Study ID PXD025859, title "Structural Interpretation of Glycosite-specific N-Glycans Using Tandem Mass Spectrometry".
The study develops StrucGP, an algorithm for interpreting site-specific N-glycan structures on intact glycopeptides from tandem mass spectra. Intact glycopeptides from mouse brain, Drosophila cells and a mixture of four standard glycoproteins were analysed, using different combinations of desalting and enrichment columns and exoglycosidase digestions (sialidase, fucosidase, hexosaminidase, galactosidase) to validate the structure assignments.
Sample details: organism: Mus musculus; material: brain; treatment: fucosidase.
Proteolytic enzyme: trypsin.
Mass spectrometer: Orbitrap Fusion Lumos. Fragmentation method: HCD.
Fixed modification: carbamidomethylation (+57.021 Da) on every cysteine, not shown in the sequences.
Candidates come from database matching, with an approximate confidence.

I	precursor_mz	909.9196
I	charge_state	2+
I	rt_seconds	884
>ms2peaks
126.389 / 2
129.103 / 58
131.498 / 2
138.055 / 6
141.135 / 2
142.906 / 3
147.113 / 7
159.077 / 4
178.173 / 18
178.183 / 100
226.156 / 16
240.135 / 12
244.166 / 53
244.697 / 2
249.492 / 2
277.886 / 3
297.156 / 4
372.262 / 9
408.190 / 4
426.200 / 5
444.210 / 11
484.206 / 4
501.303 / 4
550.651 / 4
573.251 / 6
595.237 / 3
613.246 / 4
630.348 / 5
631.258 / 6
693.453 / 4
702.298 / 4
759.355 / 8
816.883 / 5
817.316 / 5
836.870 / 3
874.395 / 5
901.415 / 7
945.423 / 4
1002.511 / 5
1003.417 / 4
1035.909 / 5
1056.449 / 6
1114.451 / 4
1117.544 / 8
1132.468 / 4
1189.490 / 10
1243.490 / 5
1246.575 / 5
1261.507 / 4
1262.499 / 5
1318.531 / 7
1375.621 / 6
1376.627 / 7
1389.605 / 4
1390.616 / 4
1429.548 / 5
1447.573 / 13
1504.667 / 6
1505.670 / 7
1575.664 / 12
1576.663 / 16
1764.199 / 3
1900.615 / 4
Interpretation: GEKEEEDKEDEEKPK
Confidence: 99%
Alternative assignments: none close
Modified residues: none | Elemental formula: C74H119N19O34 | Calculated mass: 1817.8167 Da | Intensity explained: 58% | Bond coverage: 12 of 14 | Protein: Heat shock protein HSP 90-beta (Hsp90ab1, P11499) | Neutral mass: 1817.825 Da | Residues the ladder does not order: G1-E2, E9-D10
Annotated peaks: y1-H2O 129.103 | y1 147.113 | a2 159.077 | y2-H2O 226.156 | y2 244.166 | b3-H2O 297.156 | y3 372.262 | b4-H2O 426.200 | b4 444.210 | y4 501.303 | b5 573.251 | y5 630.348 | b6 702.298 | y13^2+ 816.883 | b7 817.316 | b14^2+ 836.870 | p-NH3^2+ 901.415 | b8 945.423 | y8 1002.511 | b9-H2O 1056.449 | y9 1117.544 | b10 1189.490 | y10 1246.575 | b11 1318.531 | y11 1375.621 | y11 M+1 1376.627 | b12-H2O 1429.548 | b12 1447.573 | y12 1504.667 | y12 M+1 1505.670 | b13 1575.664 | b13 M+1 1576.663